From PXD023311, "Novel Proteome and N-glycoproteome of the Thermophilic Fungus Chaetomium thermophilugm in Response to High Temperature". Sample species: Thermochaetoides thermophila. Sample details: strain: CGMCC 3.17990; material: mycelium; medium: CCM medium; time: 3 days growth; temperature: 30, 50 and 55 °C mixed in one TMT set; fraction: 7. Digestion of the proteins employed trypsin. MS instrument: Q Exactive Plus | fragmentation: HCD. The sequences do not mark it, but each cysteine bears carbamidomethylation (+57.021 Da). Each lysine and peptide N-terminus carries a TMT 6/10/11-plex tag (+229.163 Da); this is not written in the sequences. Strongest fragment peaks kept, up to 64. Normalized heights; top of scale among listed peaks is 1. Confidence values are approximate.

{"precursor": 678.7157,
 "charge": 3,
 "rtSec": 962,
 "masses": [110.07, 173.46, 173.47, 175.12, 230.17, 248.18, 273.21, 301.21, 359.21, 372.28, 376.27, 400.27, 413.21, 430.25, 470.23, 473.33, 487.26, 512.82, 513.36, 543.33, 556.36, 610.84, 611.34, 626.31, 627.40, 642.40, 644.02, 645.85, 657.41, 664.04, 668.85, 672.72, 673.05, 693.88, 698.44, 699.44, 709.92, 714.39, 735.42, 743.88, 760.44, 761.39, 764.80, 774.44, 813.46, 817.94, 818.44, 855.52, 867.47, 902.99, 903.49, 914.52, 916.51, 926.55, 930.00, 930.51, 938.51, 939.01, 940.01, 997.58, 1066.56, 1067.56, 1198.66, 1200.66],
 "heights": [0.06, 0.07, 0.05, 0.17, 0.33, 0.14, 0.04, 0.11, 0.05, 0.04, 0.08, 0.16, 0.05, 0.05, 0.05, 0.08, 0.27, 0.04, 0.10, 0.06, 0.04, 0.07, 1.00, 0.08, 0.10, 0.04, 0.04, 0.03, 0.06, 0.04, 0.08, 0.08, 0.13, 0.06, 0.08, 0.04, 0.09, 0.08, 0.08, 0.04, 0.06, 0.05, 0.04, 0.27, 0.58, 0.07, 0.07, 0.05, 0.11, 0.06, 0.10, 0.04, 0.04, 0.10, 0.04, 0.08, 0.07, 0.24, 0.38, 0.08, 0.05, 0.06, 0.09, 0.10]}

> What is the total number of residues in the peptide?
Length: 14 residues.

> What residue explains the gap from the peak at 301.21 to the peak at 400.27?
Delta = 99.06; match: valine (V) (residue mass 99.07).

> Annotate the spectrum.
y(1) +R 175.12
y(4) +PSQ 487.26
y(8)^2 611.34
y(9)^2 +D 668.85
y(11)^2 +NA 761.39
y(12)^2 +I 817.94
y(13)^2 +V 867.47
b(1) +A 301.21
b(2) +V 400.27
b(3) +I 513.36
b(4) +N 627.40
b(5) +A 698.44
b(6) +D 813.46
b(7) +T 914.52
b(9)^2 +FK 709.92
b(10)^2 +E 774.44
y(4)-NH3 470.23
a(1) 273.21
a(2) 372.28
parent-H2O^3 672.72
parent-NH3^3 673.05
TFKE internal 735.42
tag ion 230.17
y(12)^2 iso1 818.44

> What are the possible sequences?
AVINADTFKEPSQR
Posterior probability: 0.99

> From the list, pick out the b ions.
b1, b2, b3, b4, b5, b6, b7, b9 and b10.

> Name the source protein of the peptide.
60S ribosomal protein L27 (CTHT_0002720, G0RZE9, Chaetomium thermophilum), residues 93 to 106.